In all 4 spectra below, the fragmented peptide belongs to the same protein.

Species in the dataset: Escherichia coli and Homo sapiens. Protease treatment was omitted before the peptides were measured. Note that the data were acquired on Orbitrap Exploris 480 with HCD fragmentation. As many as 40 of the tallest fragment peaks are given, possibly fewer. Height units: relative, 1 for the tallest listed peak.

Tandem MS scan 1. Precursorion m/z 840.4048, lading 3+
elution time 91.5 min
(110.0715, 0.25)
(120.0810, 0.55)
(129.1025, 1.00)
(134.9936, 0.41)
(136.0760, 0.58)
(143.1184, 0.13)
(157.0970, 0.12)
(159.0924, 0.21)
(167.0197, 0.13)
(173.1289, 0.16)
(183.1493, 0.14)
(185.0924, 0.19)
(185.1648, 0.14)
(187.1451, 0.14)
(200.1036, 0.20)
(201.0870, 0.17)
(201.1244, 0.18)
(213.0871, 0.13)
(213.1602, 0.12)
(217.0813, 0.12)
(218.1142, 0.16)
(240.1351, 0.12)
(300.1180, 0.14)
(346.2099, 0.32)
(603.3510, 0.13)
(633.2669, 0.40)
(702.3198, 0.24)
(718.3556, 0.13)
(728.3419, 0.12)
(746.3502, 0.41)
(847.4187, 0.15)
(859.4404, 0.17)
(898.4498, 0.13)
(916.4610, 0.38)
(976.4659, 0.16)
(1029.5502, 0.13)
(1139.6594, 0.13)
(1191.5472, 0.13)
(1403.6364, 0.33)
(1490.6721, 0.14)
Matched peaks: 218.11 y(2) +QA | 346.21 y(3) +K | 603.35 y(6) +SGI | 847.42 y(8) +DE | 976.47 y(9) +E | 1191.55 y(11) +SQ | 1403.64 y(13) +PD | 702.32 y(13) 2+ | 1490.67 y(14) +S | 185.09 b(2) +PS | 633.27 b(5) +WFD | 746.35 b(6) +I | 859.44 b(7) +I | 916.46 b(8) +G | 1029.55 b(9) +L | 200.10 y(2)-H2O | 201.09 y(2)-NH3 | 728.34 b(6)-H2O | 898.45 b(8)-H2O | 157.10 a(2) | 718.36 a(6) | 173.13 internal LS-CO | 201.12 internal LS | 213.09 internal PD | 217.08 internal ES | 300.12 internal SPD | 120.08 imm F | 159.09 imm W
Possible identities:
1. PSWFDIIGLSPDSQEDESGIKQA (very strong, 99%)

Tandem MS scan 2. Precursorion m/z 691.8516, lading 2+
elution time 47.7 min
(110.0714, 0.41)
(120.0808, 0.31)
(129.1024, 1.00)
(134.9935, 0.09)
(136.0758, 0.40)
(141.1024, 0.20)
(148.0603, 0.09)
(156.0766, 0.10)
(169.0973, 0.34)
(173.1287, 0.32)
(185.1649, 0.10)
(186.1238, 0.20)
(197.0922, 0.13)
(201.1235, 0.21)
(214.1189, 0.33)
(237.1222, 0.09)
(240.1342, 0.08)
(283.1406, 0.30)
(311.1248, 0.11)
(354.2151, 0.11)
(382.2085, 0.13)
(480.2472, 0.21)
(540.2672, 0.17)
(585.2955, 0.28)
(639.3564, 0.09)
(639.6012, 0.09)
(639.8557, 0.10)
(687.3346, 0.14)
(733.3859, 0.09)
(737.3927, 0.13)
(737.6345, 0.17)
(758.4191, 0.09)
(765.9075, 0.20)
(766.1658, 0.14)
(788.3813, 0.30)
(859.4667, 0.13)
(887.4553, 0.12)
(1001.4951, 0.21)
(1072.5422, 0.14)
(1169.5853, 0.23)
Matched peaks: 148.06 y(1) +E | 311.12 y(2) +Y | 540.27 y(4) +KT | 687.33 y(5) +F | 788.38 y(6) +T | 887.46 y(7) +V | 1001.50 y(8) +N | 1072.54 y(9) +A | 1169.59 y(10) +P | 585.30 y(10) 2+ | 214.12 b(2) +VN | 382.21 b(4) +PA | 197.09 b(2)-NH3 | 186.12 a(2) | 354.22 a(4) | 141.10 internal PA-CO | 169.10 internal PA | 173.13 internal VT-CO | 201.12 internal VT | 283.14 internal NPA | 120.08 imm F | 136.08 imm Y
Possible identities:
1. VNPANVTFKTYE (very strong, 99%)

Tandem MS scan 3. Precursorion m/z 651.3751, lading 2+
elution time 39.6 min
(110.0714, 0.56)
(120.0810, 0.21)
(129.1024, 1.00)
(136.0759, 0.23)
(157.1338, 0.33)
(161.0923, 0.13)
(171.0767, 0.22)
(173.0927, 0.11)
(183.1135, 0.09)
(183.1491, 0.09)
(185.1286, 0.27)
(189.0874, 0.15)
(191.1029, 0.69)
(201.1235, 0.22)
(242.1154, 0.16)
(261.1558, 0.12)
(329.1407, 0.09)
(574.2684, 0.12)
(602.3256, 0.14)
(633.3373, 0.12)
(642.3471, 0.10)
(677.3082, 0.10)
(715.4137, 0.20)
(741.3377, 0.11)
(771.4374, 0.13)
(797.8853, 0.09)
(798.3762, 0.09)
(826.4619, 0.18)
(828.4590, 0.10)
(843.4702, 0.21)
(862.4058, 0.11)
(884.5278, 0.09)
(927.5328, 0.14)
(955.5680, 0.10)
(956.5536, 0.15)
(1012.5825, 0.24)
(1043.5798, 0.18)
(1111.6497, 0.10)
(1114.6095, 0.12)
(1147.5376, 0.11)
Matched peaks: 191.10 y(2) +TA | 185.13 b(2) +AL | 771.44 b(7) | 884.53 b(8) +L | 955.57 b(9) +A | 1012.58 b(10) +G | 1111.65 b(11) +V | 173.09 y(2)-H2O | 157.13 a(2)
Possible identities:
1. ALTTQQKLAGVTA (very strong, 99%)

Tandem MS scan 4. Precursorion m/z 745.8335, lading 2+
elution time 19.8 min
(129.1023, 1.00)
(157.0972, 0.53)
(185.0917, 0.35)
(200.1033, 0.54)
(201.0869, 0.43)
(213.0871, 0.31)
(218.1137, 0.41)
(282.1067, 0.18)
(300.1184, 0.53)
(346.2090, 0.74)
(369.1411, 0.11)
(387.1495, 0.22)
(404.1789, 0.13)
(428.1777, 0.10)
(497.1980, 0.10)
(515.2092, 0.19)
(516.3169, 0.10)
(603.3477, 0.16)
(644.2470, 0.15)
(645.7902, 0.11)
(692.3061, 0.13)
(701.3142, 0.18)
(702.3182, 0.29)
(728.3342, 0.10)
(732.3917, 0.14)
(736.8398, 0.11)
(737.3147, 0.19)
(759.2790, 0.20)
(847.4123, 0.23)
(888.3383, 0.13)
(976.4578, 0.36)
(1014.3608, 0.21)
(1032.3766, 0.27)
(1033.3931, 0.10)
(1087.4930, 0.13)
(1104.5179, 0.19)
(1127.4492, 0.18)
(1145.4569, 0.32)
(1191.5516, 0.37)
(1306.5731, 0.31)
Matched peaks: 218.11 y(2) +QA | 346.21 y(3) +K | 516.32 y(5) +GI | 603.35 y(6) +S | 732.39 y(7) +E | 847.41 y(8) +D | 976.46 y(9) +E | 1104.52 y(10) +Q | 1191.55 y(11) +S | 1306.57 y(12) +D | 702.32 y(13) 2+ +P | 185.09 b(2) +SP | 300.12 b(3) +D | 387.15 b(4) +S | 515.21 b(5) +Q | 644.25 b(6) +E | 759.28 b(7) +D | 1032.38 b(10) +ESG | 1145.46 b(11) +I | 701.31 b(13) 2+ +KQ | 200.10 y(2)-H2O | 201.09 y(2)-NH3 | 1087.49 y(10)-NH3 | 282.11 b(3)-H2O | 369.14 b(4)-H2O | 497.20 b(5)-H2O | 1014.36 b(10)-H2O | 1127.45 b(11)-H2O | 692.31 b(13)-H2O 2+ | 157.10 a(2) | 736.84 precursor-H2O 2+ | 737.31 precursor-NH3 2+ | 213.09 internal PD | 428.18 internal PDSQ
Possible identities:
1. SPDSQEDESGIKQA (very strong, 99%)

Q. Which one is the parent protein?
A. Acyl-protein thioesterase 1 (LYPLA1, O75608, Homo sapiens).

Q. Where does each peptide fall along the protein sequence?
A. PSWFDIIGLSPDSQEDESGIKQA (70-92), SPDSQEDESGIKQA (79-92), ALTTQQKLAGVTA (129-141), VNPANVTFKTYE (193-204).

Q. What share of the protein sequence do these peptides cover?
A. Together they cover 48 out of 230 residues (21%).